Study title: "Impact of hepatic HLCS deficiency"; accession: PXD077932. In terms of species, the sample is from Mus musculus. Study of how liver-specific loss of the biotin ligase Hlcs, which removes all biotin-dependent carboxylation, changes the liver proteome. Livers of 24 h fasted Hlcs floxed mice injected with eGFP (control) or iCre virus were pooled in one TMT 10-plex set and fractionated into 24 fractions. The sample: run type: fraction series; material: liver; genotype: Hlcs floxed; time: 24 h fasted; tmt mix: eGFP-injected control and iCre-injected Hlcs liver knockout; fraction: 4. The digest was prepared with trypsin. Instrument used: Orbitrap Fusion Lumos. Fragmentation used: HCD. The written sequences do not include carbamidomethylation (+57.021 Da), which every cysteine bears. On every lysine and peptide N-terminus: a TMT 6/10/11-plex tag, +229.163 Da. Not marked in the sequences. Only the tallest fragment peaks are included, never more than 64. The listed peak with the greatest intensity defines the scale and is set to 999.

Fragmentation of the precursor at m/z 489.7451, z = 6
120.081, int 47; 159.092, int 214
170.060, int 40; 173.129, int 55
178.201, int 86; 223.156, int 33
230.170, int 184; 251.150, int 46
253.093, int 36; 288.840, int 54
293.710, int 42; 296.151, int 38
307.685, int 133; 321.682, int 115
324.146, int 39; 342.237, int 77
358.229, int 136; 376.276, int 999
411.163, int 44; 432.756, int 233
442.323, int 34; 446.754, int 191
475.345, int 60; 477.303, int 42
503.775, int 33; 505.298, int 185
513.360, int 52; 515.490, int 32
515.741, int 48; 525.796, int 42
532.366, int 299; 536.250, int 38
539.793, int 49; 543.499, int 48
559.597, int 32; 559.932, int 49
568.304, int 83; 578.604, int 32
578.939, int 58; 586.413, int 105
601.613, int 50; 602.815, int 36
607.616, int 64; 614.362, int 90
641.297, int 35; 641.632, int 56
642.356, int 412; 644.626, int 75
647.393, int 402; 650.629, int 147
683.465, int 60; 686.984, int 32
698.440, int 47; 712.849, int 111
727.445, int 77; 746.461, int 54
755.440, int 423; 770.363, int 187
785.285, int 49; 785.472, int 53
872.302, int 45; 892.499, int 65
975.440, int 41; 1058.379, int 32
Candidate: QFHLHWGSSDDHGSEHTVDGVK
Estimated probability: 0.99
Modifications: only the fixed ones
Molecular formula: C123[13C]8H191N35[15N]2O40
Calculated monoisotopic mass: 2932.4258 Da
Error: +0.4 ppm
Intensity explained: 75%
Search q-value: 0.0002
From protein: Carbonic anhydrase 3 (Ca3, P16015)
Location: 92-113
Residues whose order the peaks leave open: S8-D10, H16-T17
Annotation:
mz,ion
376.276,y1
755.440,b4
642.356,b3
647.393,y4
532.366,y3
159.092,Imm-W
446.754,b5^2
770.363,b11^2
505.298,b2
230.170,intact tag
650.629,b15^3
358.229,b1
321.682,b3^2
712.849,b10^2
614.362,a3
568.304,b7^2
727.445,a4
892.499,b5
607.616,b14^3
475.345,y2
578.939,b13^3 M+1
746.461,y5
559.932,b12^3 M+1
539.793,b6^2
120.081,Imm-F
251.150,int(HL)
411.163,int(HGSE)
477.303,a2
975.440,b15^2
324.146,int(HW)
296.151,int(HW-28)
253.093,int(DH)
602.815,b8-18^2
223.156,int(HL-28)
559.597,b12^3
578.604,b13^3